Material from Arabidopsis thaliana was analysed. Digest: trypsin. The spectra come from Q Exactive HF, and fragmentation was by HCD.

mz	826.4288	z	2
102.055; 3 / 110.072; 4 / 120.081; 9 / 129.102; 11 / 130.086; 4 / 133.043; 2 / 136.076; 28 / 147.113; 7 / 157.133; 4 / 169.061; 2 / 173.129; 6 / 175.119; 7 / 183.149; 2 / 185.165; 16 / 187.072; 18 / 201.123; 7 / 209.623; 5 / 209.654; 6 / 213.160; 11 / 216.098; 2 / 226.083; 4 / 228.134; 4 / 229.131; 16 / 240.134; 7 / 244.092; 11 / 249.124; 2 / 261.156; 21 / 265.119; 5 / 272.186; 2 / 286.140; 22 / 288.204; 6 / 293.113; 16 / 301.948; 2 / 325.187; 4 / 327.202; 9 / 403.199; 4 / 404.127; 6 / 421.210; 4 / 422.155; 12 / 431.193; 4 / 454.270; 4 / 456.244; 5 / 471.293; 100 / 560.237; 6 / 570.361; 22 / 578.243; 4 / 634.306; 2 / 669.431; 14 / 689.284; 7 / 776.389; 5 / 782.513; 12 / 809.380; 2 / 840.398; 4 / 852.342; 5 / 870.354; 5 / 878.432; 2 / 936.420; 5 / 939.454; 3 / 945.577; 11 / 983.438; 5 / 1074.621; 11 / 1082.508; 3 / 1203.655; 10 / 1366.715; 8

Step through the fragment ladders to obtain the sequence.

The precursor ion (m/z 826.4288, charge 2+) has a neutral mass of 1650.843 Da.

Reading the y ions from the C-terminus, with water plus a proton (19.018) as the start:
y1 147.113: +128.095 = K
y2 261.156: +114.043 = N
y4 471.293: +210.137 = a gap, perhaps L/I + P
y5 570.361: +99.068 = V
y6 669.431: +99.070 = V
y7 782.513: +113.082 = L/I
y8 945.577: +163.064 = Y
y9 1074.621: +129.044 = E
y10 1203.655: +129.034 = E
y11 1366.715: +163.060 = Y
From: last y ion; to: whole peptide (MH+); difference: 285.14 = a gap, perhaps E + R, or V + W

The b ions, taken from the N-terminus, build up from a proton (1.007):
b(n) 187.072: +186.065 = a gap, perhaps W, or A + D, or E + G
b(n) 286.140: +99.068 = V
b(n) 578.243: +292.103 = a gap, perhaps E + Y
b(n) 870.354: +292.111 = a gap, perhaps E + Y
b(n) 983.438: +113.084 = L/I
b(n) 1082.508: +99.070 = V

The steps fix [gap 186.065]VYEEYLVV[gap 210.137]NK, where a mass stands for residues that they leave open. L is written for L/I.

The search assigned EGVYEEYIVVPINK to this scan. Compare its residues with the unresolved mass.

EG accounts for the 186.065 gap (calc. 186.064).
PI accounts for the 210.137 gap (calc. 210.137).
The peptide's calculated mass is 1650.850 Da.

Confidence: very likely
Matched peaks: 147.113 [y1]; 261.156 [y2]; 471.293 [y4]; 570.361 [y5]; 669.431 [y6]; 782.513 [y7]; 945.577 [y8]; 1074.621 [y9]; 1203.655 [y10]; 1366.715 [y11]; 187.072 [b2]; 286.140 [b3]; 578.243 [b5]; 870.354 [b7]; 983.438 [b8]; 1082.508 [b9]; 129.102 [y1-H2O]; 130.086 [y1-NH3]; 454.270 [y4-NH3]; 169.061 [b2-H2O]; 431.193 [b4-H2O]; 560.237 [b5-H2O]; 689.284 [b6-H2O]; 852.342 [b7-H2O]; 102.055 [a1]; 185.165 [int(IV-CO)]; 213.160 [int(IV)]; 228.134 [int(IN)]; 265.119 [int(YE-CO)]; 293.113 [int(YE)]; 325.187 [int(PIN)]; 422.155 [int(YEE)]; 136.076 [immonium Y]